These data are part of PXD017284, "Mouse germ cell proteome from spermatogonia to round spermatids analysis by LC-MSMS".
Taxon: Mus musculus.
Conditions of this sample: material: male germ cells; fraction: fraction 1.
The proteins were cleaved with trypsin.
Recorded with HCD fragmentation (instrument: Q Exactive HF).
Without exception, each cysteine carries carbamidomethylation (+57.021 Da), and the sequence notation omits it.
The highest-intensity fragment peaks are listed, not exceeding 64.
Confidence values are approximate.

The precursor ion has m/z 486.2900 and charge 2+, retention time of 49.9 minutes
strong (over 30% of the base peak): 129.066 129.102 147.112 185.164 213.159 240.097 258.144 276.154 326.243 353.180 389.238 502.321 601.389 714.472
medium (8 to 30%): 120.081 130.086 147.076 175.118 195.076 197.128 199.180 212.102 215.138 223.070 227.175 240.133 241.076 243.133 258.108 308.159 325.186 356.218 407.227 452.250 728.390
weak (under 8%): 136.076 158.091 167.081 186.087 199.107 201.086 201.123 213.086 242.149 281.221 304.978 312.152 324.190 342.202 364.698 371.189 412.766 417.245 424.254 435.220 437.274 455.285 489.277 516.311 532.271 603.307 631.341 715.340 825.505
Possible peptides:
* EQLVLLEK - fair, 80%
* EQLVLIEK - speculative, 15%
These differ only by I and L, which have the same mass.
Neutral mass: 970.565 Da
Peak assignments (first sequence): 240.097 = b2-H2O, 502.321 = y4, 258.144 = y2-H2O, 276.154 = y2, 389.238 = y3, 213.159 = internal-LV, 147.112 = y1, 353.180 = b3-H2O, 129.102 = y1-H2O, 326.243 = internal-LVL, 601.389 = y5, 714.472 = y6, 185.164 = internal-LV-CO, 130.086 = y1-NH3, 199.180 = internal-LL-CO, 227.175 = internal-LL, 258.108 = b2, 356.218 = internal-LLE, 452.250 = b4-H2O, 825.505 = y7-NH3, 455.285 = internal-VLLE, 412.766 = y7-H2O^2, 371.189 = b3, 242.149 = internal-QL
Probably co-isolated: ELPDVLER (2+, m/z 485.76): 175.118 = y1, 243.133 = b2, 417.245 = y3, 516.311 = y4, 631.341 = y5, 728.390 = y6